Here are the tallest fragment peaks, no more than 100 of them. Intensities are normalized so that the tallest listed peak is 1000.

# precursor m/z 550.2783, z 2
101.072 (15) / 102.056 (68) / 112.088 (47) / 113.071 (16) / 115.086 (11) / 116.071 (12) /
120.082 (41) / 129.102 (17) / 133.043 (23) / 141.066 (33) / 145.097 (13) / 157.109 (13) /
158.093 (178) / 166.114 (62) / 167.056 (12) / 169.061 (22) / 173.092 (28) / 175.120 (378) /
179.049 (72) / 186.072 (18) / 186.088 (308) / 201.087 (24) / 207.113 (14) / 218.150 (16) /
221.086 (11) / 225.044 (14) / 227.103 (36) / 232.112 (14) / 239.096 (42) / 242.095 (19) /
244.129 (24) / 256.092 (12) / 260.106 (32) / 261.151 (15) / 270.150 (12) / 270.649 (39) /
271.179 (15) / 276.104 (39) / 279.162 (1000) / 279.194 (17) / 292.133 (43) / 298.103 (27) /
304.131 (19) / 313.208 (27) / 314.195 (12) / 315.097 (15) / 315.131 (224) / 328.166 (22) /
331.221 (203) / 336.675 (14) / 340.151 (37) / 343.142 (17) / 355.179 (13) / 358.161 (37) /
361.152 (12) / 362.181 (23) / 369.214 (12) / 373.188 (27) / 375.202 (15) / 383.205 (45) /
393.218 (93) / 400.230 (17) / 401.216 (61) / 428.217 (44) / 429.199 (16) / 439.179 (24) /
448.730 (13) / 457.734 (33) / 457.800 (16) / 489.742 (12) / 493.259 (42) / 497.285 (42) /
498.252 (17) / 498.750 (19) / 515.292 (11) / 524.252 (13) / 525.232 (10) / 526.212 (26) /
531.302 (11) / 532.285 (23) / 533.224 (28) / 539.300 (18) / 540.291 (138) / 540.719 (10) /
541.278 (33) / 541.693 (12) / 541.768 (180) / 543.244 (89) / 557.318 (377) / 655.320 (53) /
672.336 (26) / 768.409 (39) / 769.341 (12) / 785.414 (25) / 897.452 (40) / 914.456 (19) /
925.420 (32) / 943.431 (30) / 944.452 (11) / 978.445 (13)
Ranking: {"NAELDPERR": "99%"}
Formula: C44H74N16O17; Monoisotopic mass: 1098.5418 Da; Precursor mass error: +0.2 ppm; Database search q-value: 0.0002; Protein: Chlorophyll a-b binding protein, chloroplastic (AXG93_2284s1010, A0A176VRB8); Protein positions: 225-233; Precursor neutral mass: 1098.542 Da; Order not shown by the fragments: P6-E7
What each peak is: 279.162 y4++, 175.120 y1, 557.318 y4, 186.088 b2, 315.131 b3, 331.221 y2, 541.768 precursor-NH3++, 158.093 a2, 540.291 y4-NH3, 393.218 y6++, 543.244 b5, 102.056 imm E, 655.320 y5-NH3, 112.088 imm R-NH3, 383.205 PER internal, 428.217 b4, 493.259 y8++, 897.452 y7-NH3, 768.409 y6-NH3, 270.649 y4-NH3++, 358.161 ELD internal, 340.151 ELD-H2O internal, 227.103 PE internal, 457.734 y7++, 541.278 precursor-H2O++, 173.092 AE-CO internal, 298.103 b3-NH3, 313.208 y2-H2O, 672.336 y5, 526.212 b5-NH3, 201.087 AE internal, 169.061 b2-NH3, 328.166 y5-NH3++, 539.300 y4-H2O, 429.199 AELD internal, 336.675 y5++, 157.109 y1-H2O, 448.730 y7-H2O++, 314.195 y2-NH3, 769.341 b7, 525.232 b5-H2O

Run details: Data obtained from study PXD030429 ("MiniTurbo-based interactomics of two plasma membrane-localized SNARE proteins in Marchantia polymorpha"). Taxonomy: Marchantia polymorpha. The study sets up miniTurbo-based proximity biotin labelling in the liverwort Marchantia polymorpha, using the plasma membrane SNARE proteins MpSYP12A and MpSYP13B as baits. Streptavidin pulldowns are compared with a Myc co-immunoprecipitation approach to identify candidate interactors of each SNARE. The protein sample was treated with trypsin for digestion. Fragment spectra were generated by HCD and measured on Q Exactive.